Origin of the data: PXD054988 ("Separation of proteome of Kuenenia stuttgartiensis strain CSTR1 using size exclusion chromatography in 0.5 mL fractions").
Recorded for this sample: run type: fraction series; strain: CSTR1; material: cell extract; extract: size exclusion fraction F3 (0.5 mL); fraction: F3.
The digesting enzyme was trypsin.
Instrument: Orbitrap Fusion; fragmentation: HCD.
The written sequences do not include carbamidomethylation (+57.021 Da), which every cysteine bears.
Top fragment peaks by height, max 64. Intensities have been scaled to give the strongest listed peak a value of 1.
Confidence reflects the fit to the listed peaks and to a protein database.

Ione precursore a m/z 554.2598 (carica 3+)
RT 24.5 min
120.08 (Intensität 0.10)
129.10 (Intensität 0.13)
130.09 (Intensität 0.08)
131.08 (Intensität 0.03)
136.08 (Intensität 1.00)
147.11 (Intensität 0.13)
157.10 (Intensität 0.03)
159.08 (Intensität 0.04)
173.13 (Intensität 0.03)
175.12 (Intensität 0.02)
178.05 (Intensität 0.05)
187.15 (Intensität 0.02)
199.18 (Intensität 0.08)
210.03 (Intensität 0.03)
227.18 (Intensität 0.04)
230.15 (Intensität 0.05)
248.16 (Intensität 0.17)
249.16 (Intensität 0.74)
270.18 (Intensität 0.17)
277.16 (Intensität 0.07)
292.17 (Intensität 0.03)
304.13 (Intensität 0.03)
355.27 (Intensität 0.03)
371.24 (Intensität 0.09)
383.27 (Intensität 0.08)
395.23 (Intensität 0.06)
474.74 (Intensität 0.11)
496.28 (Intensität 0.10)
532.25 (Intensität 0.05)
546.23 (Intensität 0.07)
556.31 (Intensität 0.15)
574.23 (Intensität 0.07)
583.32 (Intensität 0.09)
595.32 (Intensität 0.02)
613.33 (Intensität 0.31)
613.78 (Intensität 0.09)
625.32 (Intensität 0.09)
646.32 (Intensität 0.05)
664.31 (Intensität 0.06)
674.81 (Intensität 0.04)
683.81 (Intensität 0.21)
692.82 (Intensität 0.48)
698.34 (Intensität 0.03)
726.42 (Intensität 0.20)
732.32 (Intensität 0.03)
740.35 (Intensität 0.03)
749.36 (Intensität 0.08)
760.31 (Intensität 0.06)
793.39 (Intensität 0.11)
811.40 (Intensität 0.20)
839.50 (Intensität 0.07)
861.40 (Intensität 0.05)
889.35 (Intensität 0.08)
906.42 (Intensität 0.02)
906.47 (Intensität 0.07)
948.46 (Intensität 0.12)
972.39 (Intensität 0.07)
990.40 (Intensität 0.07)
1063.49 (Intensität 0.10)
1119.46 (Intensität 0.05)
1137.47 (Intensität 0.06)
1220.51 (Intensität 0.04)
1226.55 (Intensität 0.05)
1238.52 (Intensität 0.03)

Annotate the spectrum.
147.11 (y1 +K), 248.16 (y2 +T), 395.23 (y3 +F), 496.28 (y4 +T), 625.32 (y5 +E), 811.40 (y6 +W), 948.46 (y7 +H), 474.74 (y7 2+), 1063.49 (y8 +D), 532.25 (y8 2+), 1226.55 (y9 +Y), 613.78 (y9 2+), 664.31 (y10 2+ +T), 692.82 (y11 2+ +G), 749.36 (y12 2+ +I), 277.16 (b2 +YI), 129.10 (y1-H2O), 130.09 (y1-NH3), 230.15 (y2-H2O), 793.39 (y6-H2O), 683.81 (y11-H2O 2+), 740.35 (y12-H2O 2+), 249.16 (a2), 131.08 (internal GT-CO), 159.08 (internal GT), 120.08 (Imm-F), 136.08 (Imm-Y)

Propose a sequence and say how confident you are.
YIGTYDHWETFTK
Chance of being right: 0.99

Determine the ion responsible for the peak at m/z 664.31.
The ion observed at m/z 664.31 is y10 2+. It represents the last 10 residues (TYDHWETFTK), charge 2+.

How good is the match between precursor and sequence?
theoretical_mz=554.2596; error=+0.4 ppm.

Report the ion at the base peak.
m/z 136.08 corresponds to Imm-Y, i.e. the immonium ion of tyrosine.

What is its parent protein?
Putative membrane protein (KsCSTR_20430, Q1Q2T0, Kuenenia stuttgartiensis), residues 192 to 204.